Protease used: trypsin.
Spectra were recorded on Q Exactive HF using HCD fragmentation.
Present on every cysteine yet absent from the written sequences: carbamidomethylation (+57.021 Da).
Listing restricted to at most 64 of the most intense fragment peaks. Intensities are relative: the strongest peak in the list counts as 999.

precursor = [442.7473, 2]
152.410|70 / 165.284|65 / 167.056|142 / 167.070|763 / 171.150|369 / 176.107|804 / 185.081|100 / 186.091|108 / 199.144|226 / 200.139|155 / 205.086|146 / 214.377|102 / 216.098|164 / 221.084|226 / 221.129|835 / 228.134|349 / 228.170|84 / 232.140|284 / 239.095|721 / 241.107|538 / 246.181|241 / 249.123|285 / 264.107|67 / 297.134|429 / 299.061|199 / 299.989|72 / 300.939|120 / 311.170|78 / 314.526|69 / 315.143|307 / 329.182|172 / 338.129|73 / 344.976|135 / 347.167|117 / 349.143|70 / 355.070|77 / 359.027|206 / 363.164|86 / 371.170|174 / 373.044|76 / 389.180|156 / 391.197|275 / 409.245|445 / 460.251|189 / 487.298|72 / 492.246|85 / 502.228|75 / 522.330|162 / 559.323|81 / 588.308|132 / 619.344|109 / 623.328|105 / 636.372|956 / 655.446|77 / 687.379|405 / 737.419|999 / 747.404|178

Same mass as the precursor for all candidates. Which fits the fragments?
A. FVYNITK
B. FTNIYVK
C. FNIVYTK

Answer: B
How many b and y ions match? 1 for A, 7 for B and 1 for C.

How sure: firm
Interpreted peaks: 221.13 a2, 228.17 y2-H2O, 246.18 y2, 249.12 b2, 311.17 internal TNI-H2O, 329.18 internal TNI, 363.16 b3, 391.20 internal NIY, 409.25 y3, 492.25 internal TNIY, 522.33 y4, 619.34 y5-NH3, 636.37 y5, 737.42 y6